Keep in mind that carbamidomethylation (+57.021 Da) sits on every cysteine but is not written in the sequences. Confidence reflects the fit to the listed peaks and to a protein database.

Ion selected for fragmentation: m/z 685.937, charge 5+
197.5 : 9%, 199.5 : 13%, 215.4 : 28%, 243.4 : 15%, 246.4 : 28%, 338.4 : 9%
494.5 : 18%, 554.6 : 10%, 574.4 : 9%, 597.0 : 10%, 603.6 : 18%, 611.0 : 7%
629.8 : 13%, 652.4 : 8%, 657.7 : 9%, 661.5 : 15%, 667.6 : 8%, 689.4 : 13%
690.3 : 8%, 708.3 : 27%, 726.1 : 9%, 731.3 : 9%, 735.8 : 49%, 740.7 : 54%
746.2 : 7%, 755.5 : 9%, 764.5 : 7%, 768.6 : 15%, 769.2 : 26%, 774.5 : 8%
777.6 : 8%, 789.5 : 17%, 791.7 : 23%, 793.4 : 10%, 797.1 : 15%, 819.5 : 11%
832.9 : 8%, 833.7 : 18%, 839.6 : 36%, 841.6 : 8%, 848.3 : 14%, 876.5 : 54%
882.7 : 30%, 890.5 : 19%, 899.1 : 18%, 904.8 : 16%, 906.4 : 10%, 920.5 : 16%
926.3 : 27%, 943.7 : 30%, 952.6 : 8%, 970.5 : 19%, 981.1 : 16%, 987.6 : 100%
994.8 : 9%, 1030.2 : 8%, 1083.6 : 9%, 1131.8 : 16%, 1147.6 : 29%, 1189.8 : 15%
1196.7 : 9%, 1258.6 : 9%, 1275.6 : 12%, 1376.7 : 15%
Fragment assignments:
b2 243.4
y2 246.4
y8(2+) 494.5
y9(2+) 574.4
y5 603.6
b11(2+) 611.0
b7-H2O 764.5
y6 789.5
y14(2+) 876.5
y7 890.5
y15(2+) 926.3
y24(3+) 943.7
y8-NH3 970.5
y8 987.6
y16(2+) 994.8
y17(2+) 1030.2
y9 1147.6
y20(2+) 1189.8
y10 1275.6
y11 1376.7
Top hit: EILIEAIEHDGFAHVDFLTQCPTWNKDAR
Est. probability: 0.99
Formula: C153H229N41O47S | Calculated monoisotopic mass: 3424.6510 Da | Bonds covered: 16 of 28 | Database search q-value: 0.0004 | Precursor neutral mass: 3424.649 Da

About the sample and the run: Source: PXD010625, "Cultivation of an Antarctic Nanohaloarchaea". Conditions of this sample: run type: fraction series; organism: Candidatus Nanohaloarchaeum antarcticus with Halorubrum lacusprofundi (enrichment co-culture); material: cells (whole cell protein extract); extract: SDS-PAGE gel slice, in-gel trypsin digest; fraction: gel slice below 52 kDa. Proteolysis: trypsin. Acquired on Orbitrap Fusion Lumos. Fragment masses are of low resolution, good to about 0.5 m/z.